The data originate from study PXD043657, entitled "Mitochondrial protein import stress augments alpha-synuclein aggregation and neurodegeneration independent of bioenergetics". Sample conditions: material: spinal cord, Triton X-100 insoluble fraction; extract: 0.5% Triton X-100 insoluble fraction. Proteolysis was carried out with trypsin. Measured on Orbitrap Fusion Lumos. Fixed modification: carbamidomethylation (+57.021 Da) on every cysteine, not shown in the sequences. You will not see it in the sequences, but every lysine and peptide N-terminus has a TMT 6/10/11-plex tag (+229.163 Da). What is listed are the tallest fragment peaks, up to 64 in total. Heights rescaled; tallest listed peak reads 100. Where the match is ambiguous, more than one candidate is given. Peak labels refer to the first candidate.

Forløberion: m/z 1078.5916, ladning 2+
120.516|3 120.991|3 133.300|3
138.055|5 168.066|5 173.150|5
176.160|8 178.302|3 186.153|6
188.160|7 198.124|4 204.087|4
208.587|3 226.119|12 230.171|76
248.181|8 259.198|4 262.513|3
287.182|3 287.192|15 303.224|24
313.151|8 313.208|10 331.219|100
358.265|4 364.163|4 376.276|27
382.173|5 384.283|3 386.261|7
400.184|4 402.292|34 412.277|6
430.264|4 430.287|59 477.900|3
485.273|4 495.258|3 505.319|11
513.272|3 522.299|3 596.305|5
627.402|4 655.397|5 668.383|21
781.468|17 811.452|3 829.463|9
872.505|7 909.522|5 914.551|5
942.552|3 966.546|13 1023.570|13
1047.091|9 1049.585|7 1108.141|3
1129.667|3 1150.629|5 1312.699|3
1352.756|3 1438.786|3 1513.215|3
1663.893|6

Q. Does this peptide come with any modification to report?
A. Yes, the peptide carries oxidation on M9.

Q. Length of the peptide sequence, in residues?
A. Residues: 15.

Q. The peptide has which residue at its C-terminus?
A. K = lysine.

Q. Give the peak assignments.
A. 376.276: y1 +K; 505.319: y2 +E; 668.383: y3 +Y; 781.468: y4 +L; 909.522: y5 +Q; 966.546: y6 +G; 331.219: b1 +T; 430.287: b2 +V; 655.397: b4 +PQ; 829.463: b6 +SS; 942.552: b7 +L; 358.265: y1-H2O; 1049.585: y7-CH4SO; 1150.629: y8-CH4SO; 412.277: b2-H2O; 811.452: b6-H2O; 303.224: a1; 402.292: a2; 627.402: a4; 914.551: a7; 198.124: internal-PQ-CO; 226.119: internal-PQ; 313.151: internal-PQS; 400.184: internal-PQSS; 513.272: internal-PQSSL; 230.171: tag ion

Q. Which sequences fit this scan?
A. TVPQSSLTM[Oxidation]GQLYEK - near certain

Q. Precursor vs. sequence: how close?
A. Calculation gives m/z 1078.5873, hence an error of +4.0 ppm.

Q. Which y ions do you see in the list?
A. y1, y2, y3, y4, y5 and y6.